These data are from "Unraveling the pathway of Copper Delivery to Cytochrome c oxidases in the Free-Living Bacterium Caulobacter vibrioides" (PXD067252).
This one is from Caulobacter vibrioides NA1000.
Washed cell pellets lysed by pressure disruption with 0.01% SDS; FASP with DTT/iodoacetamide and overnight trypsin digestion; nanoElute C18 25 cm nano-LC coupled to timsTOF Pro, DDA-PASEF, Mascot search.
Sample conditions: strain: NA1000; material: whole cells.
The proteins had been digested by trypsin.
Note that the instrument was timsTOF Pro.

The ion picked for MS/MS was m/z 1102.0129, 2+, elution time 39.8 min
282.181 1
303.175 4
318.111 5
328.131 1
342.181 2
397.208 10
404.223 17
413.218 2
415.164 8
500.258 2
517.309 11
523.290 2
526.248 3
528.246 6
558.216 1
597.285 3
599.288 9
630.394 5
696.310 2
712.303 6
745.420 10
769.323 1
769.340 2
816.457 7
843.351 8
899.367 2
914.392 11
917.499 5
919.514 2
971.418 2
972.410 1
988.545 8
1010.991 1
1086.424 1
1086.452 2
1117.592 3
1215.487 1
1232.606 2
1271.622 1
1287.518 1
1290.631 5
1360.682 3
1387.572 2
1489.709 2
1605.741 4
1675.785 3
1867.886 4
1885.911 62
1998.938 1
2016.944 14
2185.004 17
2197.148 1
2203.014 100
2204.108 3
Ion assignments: y2 +QR (303.175); y3 +T (404.223); y4 +L (517.309); y5 +L (630.394); y6 +D (745.420); y7 +A (816.457); y8 +T (917.499); y9 +A (988.545); y10 +E (1117.592); y11 +D (1232.606); y13 +AG (1360.682); y14 +E (1489.709); y16 +AD (1675.785); y18 +PI (1885.911); y19 +M (2016.944); b3 +DAM (318.111); b4 +P (415.164); b5 +I (528.246); b6 +A (599.288); b8 +DE (843.351); b9 +A (914.392); b10 +G (971.418); b11 +D (1086.452); b12 +E (1215.487); b14 +AT (1387.572); y12-H2O (1271.622); y18-H2O (1867.886); y19-H2O (1998.938); b7-H2O (696.310); precursor (2203.014); internal-PIA (282.181); internal-PIAD (397.208); internal-AMPI (413.218); internal-PIADE (526.248); internal-PIADEA (597.285)
Candidate: DAMPIADEAGDEATADLLTQR 0.99
Elemental formula: C90H147N25O37S | Theoretical neutral mass: 2202.0110 Da | Error: +0.1 ppm | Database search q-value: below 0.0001 | Order not shown by the fragments: D1-A2, Q20-R21